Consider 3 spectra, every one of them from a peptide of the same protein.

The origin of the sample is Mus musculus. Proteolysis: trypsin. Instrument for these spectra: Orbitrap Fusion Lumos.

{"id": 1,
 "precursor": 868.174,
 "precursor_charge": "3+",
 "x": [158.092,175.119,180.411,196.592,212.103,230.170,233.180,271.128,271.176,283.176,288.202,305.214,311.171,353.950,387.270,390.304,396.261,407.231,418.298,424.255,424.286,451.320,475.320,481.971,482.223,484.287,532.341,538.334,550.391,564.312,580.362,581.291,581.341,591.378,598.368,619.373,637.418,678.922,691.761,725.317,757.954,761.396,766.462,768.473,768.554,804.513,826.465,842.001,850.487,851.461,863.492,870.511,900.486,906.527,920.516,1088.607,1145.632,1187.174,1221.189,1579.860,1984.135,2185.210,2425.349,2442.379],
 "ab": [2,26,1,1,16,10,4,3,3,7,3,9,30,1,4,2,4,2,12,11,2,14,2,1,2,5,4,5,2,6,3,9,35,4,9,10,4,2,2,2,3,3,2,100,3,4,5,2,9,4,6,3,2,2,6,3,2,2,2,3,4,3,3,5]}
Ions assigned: 451.320 [y1], 550.391 [y2], 637.418 [y3], 766.462 [y4], 678.922 [y7++], 757.954 [y9++], 842.001 [y11++], 870.511 [y12++], 1984.135 [y14], 2185.210 [y17], 418.298 [b1], 475.320 [b2], 532.341 [b3], 619.373 [b4], 863.492 [b6], 920.516 [b7], 1088.607 [b9], 1145.632 [b10], 850.487 [y5-NH3], 390.304 [a1], 591.378 [a4], 305.214 [intact tag]
Peptide candidates: {"[TMTpro]-LGGSPFGPAGTGK[TMTpro]TESVK[TMTpro]": 0.99}

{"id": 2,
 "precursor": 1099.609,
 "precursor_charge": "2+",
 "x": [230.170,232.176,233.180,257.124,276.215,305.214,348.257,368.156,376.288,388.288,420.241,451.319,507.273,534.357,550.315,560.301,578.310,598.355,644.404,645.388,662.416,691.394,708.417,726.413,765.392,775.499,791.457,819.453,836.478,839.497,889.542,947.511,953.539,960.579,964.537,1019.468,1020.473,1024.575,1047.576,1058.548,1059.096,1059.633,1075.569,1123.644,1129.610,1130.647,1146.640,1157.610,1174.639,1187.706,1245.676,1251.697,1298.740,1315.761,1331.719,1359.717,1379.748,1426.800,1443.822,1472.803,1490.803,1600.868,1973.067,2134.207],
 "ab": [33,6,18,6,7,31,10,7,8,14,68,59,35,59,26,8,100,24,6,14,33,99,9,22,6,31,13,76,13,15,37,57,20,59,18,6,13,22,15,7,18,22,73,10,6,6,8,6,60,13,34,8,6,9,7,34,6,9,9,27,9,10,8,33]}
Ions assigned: 451.319 [y1], 598.355 [y2], 726.413 [y3], 839.497 [y4], 953.539 [y5], 1024.575 [y6], 1123.644 [y7], 1251.697 [y8], 420.241 [b1], 507.273 [b2], 578.310 [b3], 691.394 [b4], 819.453 [b5], 947.511 [b6], 1075.569 [b7], 1174.639 [b8], 1245.676 [b9], 1359.717 [b10], 1472.803 [b11], 1600.868 [b12], 534.357 [y2-CH4SO], 662.416 [y3-CH4SO], 775.499 [y4-CH4SO], 889.542 [y5-CH4SO], 960.579 [y6-CH4SO], 1187.706 [y8-CH4SO], 1315.761 [y9-CH4SO], 1443.822 [y10-CH4SO], 1490.803 [y10-NH3], 560.301 [b3-H2O], 1058.548 [b7-NH3], 1157.610 [b8-NH3], 550.315 [a3], 791.457 [a5], 1047.576 [a7], 1146.640 [a8], 1331.719 [a10], 257.124 [int. QQ], 305.214 [intact tag]
Peptide candidates: {"[TMTpro]-DSAIQQQVANLQM[Oxidation]K[TMTpro]": 0.99}

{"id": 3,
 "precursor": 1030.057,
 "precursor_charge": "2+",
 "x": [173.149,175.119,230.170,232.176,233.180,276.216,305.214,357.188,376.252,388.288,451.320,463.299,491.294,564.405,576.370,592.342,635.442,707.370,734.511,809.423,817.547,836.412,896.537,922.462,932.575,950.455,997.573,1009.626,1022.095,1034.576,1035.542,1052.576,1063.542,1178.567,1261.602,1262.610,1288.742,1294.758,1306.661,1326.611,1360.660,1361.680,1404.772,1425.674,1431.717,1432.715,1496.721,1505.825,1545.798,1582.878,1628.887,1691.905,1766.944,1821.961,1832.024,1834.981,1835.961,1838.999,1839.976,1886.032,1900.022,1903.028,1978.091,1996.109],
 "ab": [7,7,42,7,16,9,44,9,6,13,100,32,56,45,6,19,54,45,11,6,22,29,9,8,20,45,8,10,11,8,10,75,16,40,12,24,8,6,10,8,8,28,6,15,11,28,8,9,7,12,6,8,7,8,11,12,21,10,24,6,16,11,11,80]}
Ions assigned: 451.320 [y1], 564.405 [y2], 635.442 [y3], 734.511 [y4], 491.294 [b1], 592.342 [b2], 707.370 [b3], 836.412 [b4], 950.455 [b5], 1063.542 [b6], 1178.567 [b7], 817.547 [y5-CH4SO], 932.575 [y6-CH4SO], 1288.742 [y9-CH4SO], 1261.602 [b8-CH4SO], 1431.717 [b10-CH4SO], 463.299 [a1], 922.462 [a5], 1035.542 [a6], 305.214 [intact tag]
Peptide candidates: {"[TMTpro]-WTDENIDM[Oxidation]VALK[TMTpro]": 0.99}

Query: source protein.
Cytoplasmic dynein 1 heavy chain 1 (Dync1h1, Q9JHU4).